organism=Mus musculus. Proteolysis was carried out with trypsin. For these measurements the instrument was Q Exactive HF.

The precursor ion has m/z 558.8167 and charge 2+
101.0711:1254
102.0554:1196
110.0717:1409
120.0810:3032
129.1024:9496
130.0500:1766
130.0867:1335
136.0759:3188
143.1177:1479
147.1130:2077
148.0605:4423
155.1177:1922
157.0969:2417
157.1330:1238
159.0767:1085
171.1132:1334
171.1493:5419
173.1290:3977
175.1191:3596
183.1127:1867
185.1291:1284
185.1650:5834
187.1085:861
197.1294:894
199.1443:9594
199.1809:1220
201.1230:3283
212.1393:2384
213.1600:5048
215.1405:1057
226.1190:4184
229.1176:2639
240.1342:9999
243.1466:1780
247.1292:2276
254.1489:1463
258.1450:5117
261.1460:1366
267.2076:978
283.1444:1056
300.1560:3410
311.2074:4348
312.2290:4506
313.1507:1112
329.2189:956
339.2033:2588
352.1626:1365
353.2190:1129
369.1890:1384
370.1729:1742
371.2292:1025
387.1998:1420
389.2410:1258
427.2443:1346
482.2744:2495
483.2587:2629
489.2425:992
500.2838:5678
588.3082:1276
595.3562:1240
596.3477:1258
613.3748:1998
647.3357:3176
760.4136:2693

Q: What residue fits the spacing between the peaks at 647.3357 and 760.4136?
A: Gap: 113.0779 | Match: leucine or isoleucine (L/I) | Residue mass: 113.0841

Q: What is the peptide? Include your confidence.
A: VGTVIGSNKLE
P(correct): 0.99

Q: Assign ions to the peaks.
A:
imm(E) 102.0554
a2 129.1024
y1-H2O 130.0500
y1 148.0605
b2 157.0969
b3-H2O 240.1342
b3 258.1450
y2 261.1460
b4-H2O 339.2033
y3-H2O 371.2292
internal GSNK 387.1998
y3 389.2410
y10-H2O++ 500.2838
b7-H2O 596.3477
y6 647.3357
y7 760.4136

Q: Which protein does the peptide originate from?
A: Poly [ADP-ribose] polymerase (Parp1, Q921K2), residues 592 to 602.

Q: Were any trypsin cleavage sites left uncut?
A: 1 altogether: after K9.

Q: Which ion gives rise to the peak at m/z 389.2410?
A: The ion observed at m/z 389.2410 is y3. It represents the last 3 residues (KLE), charge 1+.